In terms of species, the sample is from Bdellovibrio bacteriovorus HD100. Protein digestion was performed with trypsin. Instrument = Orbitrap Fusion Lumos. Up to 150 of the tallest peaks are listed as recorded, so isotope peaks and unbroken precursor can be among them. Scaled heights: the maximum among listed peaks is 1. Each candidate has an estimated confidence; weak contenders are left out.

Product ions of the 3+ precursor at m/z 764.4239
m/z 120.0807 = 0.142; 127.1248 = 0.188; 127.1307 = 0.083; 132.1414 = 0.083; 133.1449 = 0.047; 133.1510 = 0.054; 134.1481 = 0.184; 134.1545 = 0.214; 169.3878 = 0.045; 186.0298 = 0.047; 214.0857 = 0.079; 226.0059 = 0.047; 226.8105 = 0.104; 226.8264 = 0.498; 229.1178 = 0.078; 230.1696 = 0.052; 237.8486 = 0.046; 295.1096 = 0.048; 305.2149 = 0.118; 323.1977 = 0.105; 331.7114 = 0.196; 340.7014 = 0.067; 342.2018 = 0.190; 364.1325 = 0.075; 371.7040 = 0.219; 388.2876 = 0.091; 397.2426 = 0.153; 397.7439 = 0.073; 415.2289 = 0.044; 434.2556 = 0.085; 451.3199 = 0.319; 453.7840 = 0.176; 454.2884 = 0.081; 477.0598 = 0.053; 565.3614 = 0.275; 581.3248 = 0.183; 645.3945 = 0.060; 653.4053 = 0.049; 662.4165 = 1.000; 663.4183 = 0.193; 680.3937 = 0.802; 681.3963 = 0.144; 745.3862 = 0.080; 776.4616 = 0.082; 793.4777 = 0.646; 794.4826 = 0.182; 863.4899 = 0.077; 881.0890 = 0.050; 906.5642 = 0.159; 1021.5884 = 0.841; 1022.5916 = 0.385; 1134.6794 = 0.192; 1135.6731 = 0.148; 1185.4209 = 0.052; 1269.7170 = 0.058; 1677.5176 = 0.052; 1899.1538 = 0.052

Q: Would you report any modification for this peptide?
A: Yes (a TMTpro tag on the N-terminus, oxidation on M9 and a TMTpro tag on K14).

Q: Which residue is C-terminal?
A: The residue is lysine (K).

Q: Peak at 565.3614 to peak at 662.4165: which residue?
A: They sit 97.0551 apart, and that matches proline (P) (residue mass 97.0528).

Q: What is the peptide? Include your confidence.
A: [+304.2071]-EFVLLDLFM[+15.9949]SNPNK[+304.2071]
Assignment confidence: secure
Close rivals: n/a

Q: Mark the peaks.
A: imm(F) at 120.0807; reporter ion at 127.1248; reporter ion at 127.1307; reporter ion at 132.1414; reporter ion at 133.1449; reporter ion at 133.1510; reporter ion at 134.1481; reporter ion at 134.1545; internal-LD at 229.1178; internal-FM[+15.9949] at 295.1096; intact tag at 305.2149; y(3)-NH3++ at 323.1977; y(3)++ at 331.7114; internal-LLD at 342.2018; b(1) at 434.2556; y(1) at 451.3199; y(2) at 565.3614; b(2) at 581.3248; y(3)-NH3 at 645.3945; y(3) at 662.4165; y(3) M+1 at 663.4183; b(3) at 680.3937; b(3) M+1 at 681.3963; y(4) at 776.4616; b(4) at 793.4777; b(4) M+1 at 794.4826; y(5) at 863.4899; b(5) at 906.5642; b(6) at 1021.5884; b(6) M+1 at 1022.5916; b(7) at 1134.6794; b(7) M+1 at 1135.6731

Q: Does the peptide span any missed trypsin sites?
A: No missed cleavages.

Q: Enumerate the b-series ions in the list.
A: b1, b2, b3, b4, b5, b6 and b7.

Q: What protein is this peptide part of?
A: Two component response regulator (ragA, Q6MHZ0), residues 155 to 168.